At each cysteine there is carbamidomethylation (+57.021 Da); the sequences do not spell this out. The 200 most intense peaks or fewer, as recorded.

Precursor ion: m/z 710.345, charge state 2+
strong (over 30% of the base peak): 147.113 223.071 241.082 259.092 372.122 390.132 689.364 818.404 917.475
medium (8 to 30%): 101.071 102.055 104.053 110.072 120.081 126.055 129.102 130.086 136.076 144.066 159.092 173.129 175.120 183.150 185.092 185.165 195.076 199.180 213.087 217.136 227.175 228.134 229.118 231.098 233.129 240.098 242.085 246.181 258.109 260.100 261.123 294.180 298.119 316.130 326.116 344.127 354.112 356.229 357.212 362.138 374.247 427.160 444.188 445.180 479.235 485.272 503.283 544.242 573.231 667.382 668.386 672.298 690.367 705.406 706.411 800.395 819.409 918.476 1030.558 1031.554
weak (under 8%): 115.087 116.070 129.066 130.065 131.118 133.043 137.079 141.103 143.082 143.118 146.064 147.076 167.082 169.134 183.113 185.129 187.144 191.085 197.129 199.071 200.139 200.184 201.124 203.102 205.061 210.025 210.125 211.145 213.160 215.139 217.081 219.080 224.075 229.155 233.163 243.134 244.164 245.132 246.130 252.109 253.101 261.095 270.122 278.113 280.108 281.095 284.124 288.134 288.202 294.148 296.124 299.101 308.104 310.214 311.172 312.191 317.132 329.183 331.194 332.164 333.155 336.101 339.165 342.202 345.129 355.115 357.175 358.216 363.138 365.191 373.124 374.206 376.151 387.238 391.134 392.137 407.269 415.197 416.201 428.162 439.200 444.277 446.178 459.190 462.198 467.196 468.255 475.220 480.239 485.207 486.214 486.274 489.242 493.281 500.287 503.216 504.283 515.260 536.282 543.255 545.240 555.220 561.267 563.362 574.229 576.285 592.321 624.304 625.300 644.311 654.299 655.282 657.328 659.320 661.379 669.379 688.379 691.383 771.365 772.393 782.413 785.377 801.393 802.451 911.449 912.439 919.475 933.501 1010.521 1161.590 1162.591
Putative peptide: (ac)-ESMLVEWEQVK
Estimated confidence: firm
PTMs: acetylation on the N-terminus; Formula: C63H98N14O21S; Protein match: Nuclear pore complex protein Nup93 (NUP93, Q8N1F7); Residues: 131-141; Observed mass: 1418.675 Da
Matched peaks: 101.071 -> Q immonium, 102.055 -> E immonium, 104.053 -> M immonium, 129.102 -> y(1)-H2O, 130.086 -> y(1)-NH3, 144.066 -> a(1), 147.113 -> y(1), 159.092 -> W immonium, 185.165 -> internal-LV-CO, 191.085 -> internal-SM-CO, 200.139 -> internal-QV-CO, 201.124 -> internal-VE-CO, 213.160 -> internal-LV, 217.136 -> internal-ML-CO, 219.080 -> internal-SM, 228.134 -> internal-QV, 229.118 -> internal-VE, 229.155 -> y(2)-NH3, 231.098 -> a(2), 240.098 -> internal-EQ-H2O, 241.082 -> b(2)-H2O, 242.085 -> b(2)-H2O 13C, 245.132 -> internal-ML, 246.181 -> y(2), 258.109 -> internal-EQ, 259.092 -> b(2), 288.134 -> internal-EW-CO, 298.119 -> internal-EW-H2O, 316.130 -> internal-EW, 317.132 -> internal-EW 13C, 332.164 -> internal-SML, 339.165 -> internal-EQV-H2O, 342.202 -> internal-LVE, 356.229 -> y(3)-H2O, 357.175 -> internal-EQV, 357.212 -> y(3)-NH3, 358.216 -> y(3)-NH3 13C, 362.138 -> a(3), 363.138 -> a(3) 13C, 372.122 -> b(3)-H2O, 373.124 -> b(3)-H2O 13C, 390.132 -> b(3), 391.134 -> b(3) 13C, 392.137 -> b(3) 13C2, 415.197 -> internal-VEW, 416.201 -> internal-VEW 13C, 444.188 -> internal-WEQ, 475.220 -> a(4), 485.207 -> b(4)-H2O, 485.272 -> y(4)-H2O, 486.214 -> b(4)-H2O 13C, 486.274 -> y(4)-H2O 13C, 503.216 -> b(4), 503.283 -> y(4), 504.283 -> y(4) 13C, 543.255 -> internal-WEQV, 544.242 -> internal-VEWE, 545.240 -> internal-VEWE 13C, 573.231 -> internal-EWEQ, 574.229 -> internal-EWEQ 13C, 689.364 -> y(5), 690.367 -> y(5) 13C, 800.395 -> y(6)-H2O, 801.393 -> y(6)-H2O 13C, 818.404 -> y(6), 819.409 -> y(6) 13C, 917.475 -> y(7), 918.476 -> y(7) 13C, 919.475 -> y(7) 13C2, 1030.558 -> y(8), 1031.554 -> y(8) 13C, 1161.590 -> y(9), 1162.591 -> y(9) 13C

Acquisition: Source species: Homo sapiens. Protein digestion was performed with trypsin. Fragmentation was done with HCD.